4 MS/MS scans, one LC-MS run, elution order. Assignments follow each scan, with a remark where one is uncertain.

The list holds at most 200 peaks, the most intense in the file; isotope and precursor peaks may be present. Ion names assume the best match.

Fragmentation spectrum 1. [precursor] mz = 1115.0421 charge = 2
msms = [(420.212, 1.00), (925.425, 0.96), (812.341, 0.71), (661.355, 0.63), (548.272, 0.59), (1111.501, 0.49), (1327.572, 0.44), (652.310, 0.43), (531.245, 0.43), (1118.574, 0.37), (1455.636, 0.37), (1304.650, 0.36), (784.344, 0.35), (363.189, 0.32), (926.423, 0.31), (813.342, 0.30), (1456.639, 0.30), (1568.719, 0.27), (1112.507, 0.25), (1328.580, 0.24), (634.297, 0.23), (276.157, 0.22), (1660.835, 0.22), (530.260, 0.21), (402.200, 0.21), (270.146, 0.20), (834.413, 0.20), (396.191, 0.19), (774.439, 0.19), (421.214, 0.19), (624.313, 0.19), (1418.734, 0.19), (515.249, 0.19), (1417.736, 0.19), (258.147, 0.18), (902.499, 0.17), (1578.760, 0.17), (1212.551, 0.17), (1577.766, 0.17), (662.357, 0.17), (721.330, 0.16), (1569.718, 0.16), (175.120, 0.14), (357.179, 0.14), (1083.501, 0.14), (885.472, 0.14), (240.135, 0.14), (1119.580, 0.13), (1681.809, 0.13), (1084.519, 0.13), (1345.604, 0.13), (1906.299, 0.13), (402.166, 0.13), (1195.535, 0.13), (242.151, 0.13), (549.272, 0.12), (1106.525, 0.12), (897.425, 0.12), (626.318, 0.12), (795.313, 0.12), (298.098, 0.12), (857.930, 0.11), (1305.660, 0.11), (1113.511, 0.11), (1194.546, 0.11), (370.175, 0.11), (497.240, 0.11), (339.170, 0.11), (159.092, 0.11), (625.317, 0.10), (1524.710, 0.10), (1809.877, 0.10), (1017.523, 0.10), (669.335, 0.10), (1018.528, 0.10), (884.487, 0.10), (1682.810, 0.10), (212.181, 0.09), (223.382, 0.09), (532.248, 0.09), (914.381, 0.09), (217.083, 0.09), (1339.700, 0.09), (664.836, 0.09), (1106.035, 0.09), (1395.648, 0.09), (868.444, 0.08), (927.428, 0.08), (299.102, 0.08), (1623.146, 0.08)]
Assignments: immonium W = 159.092 | TD internal = 217.083 | a2 = 242.151 | y2-H2O = 258.147 | b2 = 270.146 | y2 = 276.157 | HC(cam) internal = 298.098 | b3-H2O = 339.170 | b3 = 357.179 | y3 = 363.189 | b4-H2O = 396.191 | QGSE internal = 402.166 | y4-H2O = 402.200 | y4 = 420.212 | y4 iso1 = 421.214 | b5-H2O = 497.240 | b5 = 515.249 | y5-H2O = 530.260 | y5-NH3 = 531.245 | y5-NH3 iso1 = 532.248 | y5 = 548.272 | y5 iso1 = 549.272 | a6 = 624.313 | a6 iso1 = 625.317 | b6-H2O = 634.297 | b6 = 652.310 | y6 = 661.355 | y6 iso1 = 662.357 | y7 = 774.439 | a7 = 784.344 | b7-NH3 = 795.313 | b7 = 812.341 | b7 iso1 = 813.342 | y8-H2O = 884.487 | y8-NH3 = 885.472 | a8 = 897.425 | y8 = 902.499 | b8 = 925.425 | b8 iso1 = 926.423 | b8 iso2 = 927.428 | y9 = 1017.523 | y9 iso1 = 1018.528 | prec-H2O²⁺ = 1106.035 | b9 = 1111.501 | b9 iso1 = 1112.507 | b9 iso2 = 1113.511 | y10 = 1118.574 | y10 iso1 = 1119.580 | b10-H2O = 1194.546 | b10-NH3 = 1195.535 | b10 = 1212.551 | y11 = 1304.650 | y11 iso1 = 1305.660 | b11 = 1327.572 | b11 iso1 = 1328.580 | y12 = 1417.736 | y12 iso1 = 1418.734 | b12 = 1455.636 | b12 iso1 = 1456.639 | b13 = 1568.719 | b13 iso1 = 1569.718 | y13 = 1577.766 | y13 iso1 = 1578.760 | b14 = 1681.809 | b14 iso1 = 1682.810 | b15 = 1809.877
Call: (fo)-LQSGTHC(cam)LWTDQLLQGSEK - probable
Mass error: +7.4 ppm
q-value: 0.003
Protein: Metalloproteinase inhibitor 1 (TIMP1, P01033)
Neutral mass: 2228.070 Da

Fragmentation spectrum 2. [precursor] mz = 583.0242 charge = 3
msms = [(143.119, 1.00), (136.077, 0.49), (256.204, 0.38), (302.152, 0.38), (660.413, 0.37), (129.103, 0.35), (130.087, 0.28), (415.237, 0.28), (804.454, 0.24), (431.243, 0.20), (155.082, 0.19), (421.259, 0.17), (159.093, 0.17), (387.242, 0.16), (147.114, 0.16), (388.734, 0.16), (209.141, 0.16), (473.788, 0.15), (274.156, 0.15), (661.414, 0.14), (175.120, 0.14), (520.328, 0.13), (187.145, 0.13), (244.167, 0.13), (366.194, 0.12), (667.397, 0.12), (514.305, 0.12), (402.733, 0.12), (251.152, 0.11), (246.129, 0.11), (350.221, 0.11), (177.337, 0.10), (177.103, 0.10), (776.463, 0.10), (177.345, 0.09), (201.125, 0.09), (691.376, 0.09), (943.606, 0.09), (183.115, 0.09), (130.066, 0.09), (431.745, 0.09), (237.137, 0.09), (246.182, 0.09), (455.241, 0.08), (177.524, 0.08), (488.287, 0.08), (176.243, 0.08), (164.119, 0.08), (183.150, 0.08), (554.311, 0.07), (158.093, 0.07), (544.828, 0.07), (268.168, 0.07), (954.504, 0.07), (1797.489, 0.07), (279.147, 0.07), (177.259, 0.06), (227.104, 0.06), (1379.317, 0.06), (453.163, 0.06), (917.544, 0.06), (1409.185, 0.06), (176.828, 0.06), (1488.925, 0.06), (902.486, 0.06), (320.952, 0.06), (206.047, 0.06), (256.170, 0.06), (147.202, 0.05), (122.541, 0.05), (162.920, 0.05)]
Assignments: y1-H2O = 129.103 | y1-NH3 = 130.087 | y1 = 147.114 | y2 = 246.182 | LPG internal = 268.168 | PGF internal = 302.152 | b6²⁺ = 402.733 | LPGF internal = 415.237 | b3 = 421.259 | b7²⁺ = 431.243 | b7²⁺ iso1 = 431.745 | FHGL internal = 455.241 | PGFLV internal = 514.305 | b4 = 520.328 | LH(cam)VF internal = 554.311 | y6 = 660.413 | y6 iso1 = 661.414 | b5 = 667.397 | a6 = 776.463 | b6 = 804.454 | y9 = 943.606
Call: ILH(cam)VFHGLLPGFLVK - possible; or (cam)-ILHVFHGLLPGFLVK - unlikely
The peaks do not settle the modification site.
Neutral mass: 1746.051 Da

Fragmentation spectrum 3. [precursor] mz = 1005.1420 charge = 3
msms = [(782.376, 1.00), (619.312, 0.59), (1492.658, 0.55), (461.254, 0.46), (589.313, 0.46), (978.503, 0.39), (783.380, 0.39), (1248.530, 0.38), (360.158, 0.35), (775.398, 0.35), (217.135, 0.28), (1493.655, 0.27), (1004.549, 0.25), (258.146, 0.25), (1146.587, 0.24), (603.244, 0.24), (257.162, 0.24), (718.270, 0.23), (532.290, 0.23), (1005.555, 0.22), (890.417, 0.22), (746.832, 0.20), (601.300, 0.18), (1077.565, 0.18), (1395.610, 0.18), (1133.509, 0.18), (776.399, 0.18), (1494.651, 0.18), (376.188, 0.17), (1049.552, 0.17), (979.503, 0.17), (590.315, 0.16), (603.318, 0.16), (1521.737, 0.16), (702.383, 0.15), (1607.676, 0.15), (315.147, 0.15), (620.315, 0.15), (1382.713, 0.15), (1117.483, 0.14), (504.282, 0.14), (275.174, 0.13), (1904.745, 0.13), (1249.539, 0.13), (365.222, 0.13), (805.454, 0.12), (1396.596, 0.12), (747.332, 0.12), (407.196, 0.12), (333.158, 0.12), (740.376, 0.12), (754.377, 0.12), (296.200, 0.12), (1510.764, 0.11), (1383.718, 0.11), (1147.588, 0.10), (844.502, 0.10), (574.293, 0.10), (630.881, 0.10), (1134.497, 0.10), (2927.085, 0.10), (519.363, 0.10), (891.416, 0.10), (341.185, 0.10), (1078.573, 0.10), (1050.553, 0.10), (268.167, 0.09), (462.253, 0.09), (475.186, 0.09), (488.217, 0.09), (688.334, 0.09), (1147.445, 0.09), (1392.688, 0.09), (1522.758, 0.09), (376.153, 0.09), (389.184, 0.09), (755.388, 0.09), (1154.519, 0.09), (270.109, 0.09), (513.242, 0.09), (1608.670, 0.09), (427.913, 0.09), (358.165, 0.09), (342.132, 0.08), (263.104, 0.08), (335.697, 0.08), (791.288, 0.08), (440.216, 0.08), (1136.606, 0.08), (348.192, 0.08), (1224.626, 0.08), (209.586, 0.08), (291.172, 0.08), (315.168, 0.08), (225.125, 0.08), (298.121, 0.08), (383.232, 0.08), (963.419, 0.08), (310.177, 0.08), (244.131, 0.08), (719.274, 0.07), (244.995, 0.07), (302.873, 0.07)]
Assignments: b4-NH3²⁺ = 244.131 | y2-H2O = 257.162 | y2-NH3 = 258.146 | b2 = 263.104 | y2 = 275.174 | PVV internal = 296.200 | WQ internal = 315.147 | EDP internal = 342.132 | a3 = 348.192 | IED internal = 358.165 | DPF internal = 360.158 | DYP internal = 376.153 | b3 = 376.188 | PVVS internal = 383.232 | KDY internal = 407.196 | b7²⁺ = 440.216 | y3 = 461.254 | y3 iso1 = 462.253 | DPFD internal = 475.186 | PFDQ internal = 488.217 | b4 = 504.282 | y4 = 532.290 | b10-NH3²⁺ = 574.293 | y5 = 589.313 | y5 iso1 = 590.315 | b5-H2O = 601.300 | PFDQD internal = 603.244 | b5 = 619.312 | b5 iso1 = 620.315 | PFDQDD internal = 718.270 | PFDQDD internal iso1 = 719.274 | y12²⁺ = 746.832 | y12²⁺ iso1 = 747.332 | a6 = 754.377 | y6 = 775.398 | y6 iso1 = 776.399 | b6 = 782.376 | b6 iso1 = 783.380 | y7 = 890.417 | y7 iso1 = 891.416 | b8 = 978.503 | b8 iso1 = 979.503 | b9 = 1077.565 | b9 iso1 = 1078.573 | y9 = 1133.509 | b10-H2O = 1146.587 | b10-H2O iso1 = 1147.588 | y10 = 1248.530 | y10 iso1 = 1249.539 | y11 = 1395.610 | y12 = 1492.658 | y12 iso1 = 1493.655 | y12 iso2 = 1494.651 | b13 = 1521.737 | y13 = 1607.676 | y13 iso1 = 1608.670
Call: (fo)-SFIKDYPVVSIEDPFDQDDWGAWQK - likely; or S(fo)FIKDYPVVSIEDPFDQDDWGAWQK - unlikely
The peaks do not settle the modification site.
Protein: Alpha-enolase (ENO1, P06733)
Neutral mass: 3012.404 Da

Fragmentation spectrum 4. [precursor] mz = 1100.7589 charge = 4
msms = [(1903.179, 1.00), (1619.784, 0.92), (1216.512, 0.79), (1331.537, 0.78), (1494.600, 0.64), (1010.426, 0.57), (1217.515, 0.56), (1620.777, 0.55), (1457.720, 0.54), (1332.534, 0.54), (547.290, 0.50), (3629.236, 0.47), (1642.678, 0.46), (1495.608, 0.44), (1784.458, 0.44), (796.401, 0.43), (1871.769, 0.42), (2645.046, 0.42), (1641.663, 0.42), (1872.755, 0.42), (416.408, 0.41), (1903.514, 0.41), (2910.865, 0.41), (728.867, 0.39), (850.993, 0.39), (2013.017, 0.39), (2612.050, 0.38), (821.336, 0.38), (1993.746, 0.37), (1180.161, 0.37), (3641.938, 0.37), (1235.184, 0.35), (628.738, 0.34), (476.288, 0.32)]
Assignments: y4 = 547.290 | b12²⁺ = 728.867 | y12²⁺ = 821.336 | y9 = 1216.512 | y9 iso1 = 1217.515 | y10 = 1331.537 | y10 iso1 = 1332.534 | y11 = 1494.600 | y11 iso1 = 1495.608 | b13 = 1619.784 | b13 iso1 = 1620.777 | y12 = 1641.663 | y12 iso1 = 1642.678 | y14 = 1871.769
Call: ILDDLFLHTLC(cam)DYIYELATAFTEFYDSC(cam)YC(cam)VEKDR with an M+1 precursor - possible
Neutral mass: 4399.006 Da (M+1 peak)

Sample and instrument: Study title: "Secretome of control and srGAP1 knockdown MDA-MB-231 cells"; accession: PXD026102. The sample was taken from Homo sapiens. The sample: strain: MDA-MB-231; material: conditioned medium (secretome); health: breast cancer; time: 48 h conditioning. Proteins were subjected to digestion with trypsin. The peptides were measured on Q Exactive HF.